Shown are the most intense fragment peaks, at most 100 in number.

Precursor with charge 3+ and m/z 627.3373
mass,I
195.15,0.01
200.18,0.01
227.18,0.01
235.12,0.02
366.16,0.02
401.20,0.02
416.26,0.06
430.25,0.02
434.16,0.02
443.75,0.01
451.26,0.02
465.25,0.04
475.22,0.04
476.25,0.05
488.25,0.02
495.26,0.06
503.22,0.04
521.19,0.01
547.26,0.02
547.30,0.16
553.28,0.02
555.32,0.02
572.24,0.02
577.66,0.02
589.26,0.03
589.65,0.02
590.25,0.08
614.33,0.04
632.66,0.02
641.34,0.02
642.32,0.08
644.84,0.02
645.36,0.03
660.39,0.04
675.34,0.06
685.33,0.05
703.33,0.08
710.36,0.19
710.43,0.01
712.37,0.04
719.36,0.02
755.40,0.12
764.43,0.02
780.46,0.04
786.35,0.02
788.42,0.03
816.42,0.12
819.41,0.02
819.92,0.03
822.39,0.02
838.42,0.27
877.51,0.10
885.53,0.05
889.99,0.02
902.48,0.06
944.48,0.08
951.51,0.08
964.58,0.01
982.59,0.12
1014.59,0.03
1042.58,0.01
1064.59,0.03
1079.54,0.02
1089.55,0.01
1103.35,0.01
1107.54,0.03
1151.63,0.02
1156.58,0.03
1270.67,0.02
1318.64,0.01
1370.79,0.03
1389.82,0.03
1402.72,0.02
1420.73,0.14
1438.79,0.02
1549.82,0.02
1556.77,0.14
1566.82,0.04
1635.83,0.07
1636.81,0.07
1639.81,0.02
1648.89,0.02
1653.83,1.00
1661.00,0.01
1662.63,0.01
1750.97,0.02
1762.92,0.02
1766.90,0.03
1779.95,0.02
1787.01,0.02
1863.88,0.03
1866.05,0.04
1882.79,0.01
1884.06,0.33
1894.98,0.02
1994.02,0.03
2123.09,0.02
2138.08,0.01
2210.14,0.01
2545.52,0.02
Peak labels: 227.18: b2; 235.12: int PH; 366.16: int PHM; 416.26: y3; 465.25: b8++; 476.25: y7++; 503.22: int PHMH; 547.30: y4; 589.65: y14+++; 590.25: int PHMHS; 644.84: y10++; 703.33: int PHMHSI; 710.36: y5; 788.42: a7; 816.42: b7; 838.42: y6; 951.51: y7; 1014.59: a9; 1042.58: b9; 1064.59: y8; 1151.63: y9; 1270.67: y10-H2O; 1402.72: y11-NH3; 1556.77: y12; 1635.83: y13-H2O; 1636.81: y13-NH3; 1653.83: y13; 1766.90: y14
Best match: LIPHMHSIIQYMLQR (high)
Precursor mass error: -3.2 ppm
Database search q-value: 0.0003
Source protein: Transportin-2 (Tnpo2, Q99LG2)
Measured neutral mass: 1878.990 Da
Order not shown by the fragments: H4-M5, L13-R15

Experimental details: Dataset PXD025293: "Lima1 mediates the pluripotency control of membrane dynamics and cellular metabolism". The sample is from Mus musculus. Recorded for this sample: treatment: proximity-dependent biotinylation of Lima1 interactors; extract: anti-biotin antibody enrichment of biotinylated peptides. Enzyme used for proteolysis: trypsin. Tandem mass spectra were obtained on timsTOF Pro. Fragment peaks have been charge-reduced to 1+ wherever their charge could be determined.